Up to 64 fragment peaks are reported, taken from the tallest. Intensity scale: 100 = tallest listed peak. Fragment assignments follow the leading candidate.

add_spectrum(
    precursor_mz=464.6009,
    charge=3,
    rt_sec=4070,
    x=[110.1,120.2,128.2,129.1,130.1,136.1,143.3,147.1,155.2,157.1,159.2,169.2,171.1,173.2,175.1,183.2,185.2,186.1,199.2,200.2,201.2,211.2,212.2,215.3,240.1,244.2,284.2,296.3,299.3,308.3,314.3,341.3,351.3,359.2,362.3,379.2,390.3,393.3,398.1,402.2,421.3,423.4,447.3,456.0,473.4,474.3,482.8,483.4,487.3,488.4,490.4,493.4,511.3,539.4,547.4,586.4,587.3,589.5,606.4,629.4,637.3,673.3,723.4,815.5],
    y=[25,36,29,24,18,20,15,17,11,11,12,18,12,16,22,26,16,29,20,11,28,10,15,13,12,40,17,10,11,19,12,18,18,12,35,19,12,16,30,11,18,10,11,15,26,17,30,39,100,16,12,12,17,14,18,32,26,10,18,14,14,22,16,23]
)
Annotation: 147.1: y1 | 390.3: y4 | 487.3: y5 | 244.2: y5^2 | 586.4: y6 | 673.3: y7 | 547.4: y11^2 | 186.1: b2 | 299.3: b3 | 493.4: b5 | 606.4: b6 | 379.2: b4-NH3 | 488.4: y5+i
Call: ANLPPLLSVPGGEK [firm, 99%]
Modifications: none; Mass error: -0.8 ppm; Intensity explained: 27%; Bonds covered: 9 of 13; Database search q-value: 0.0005; Precursor neutral mass: 1390.781 Da

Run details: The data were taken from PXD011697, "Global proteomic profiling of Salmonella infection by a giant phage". Sample source (organism): Salmonella phage SPN3US. Sample conditions: material: cells; medium: M9CA medium with glucose. Proteolytic enzyme: trypsin. Instrument used: Orbitrap Fusion Lumos. Low-resolution MS/MS; allow 0.5 m/z on fragment masses.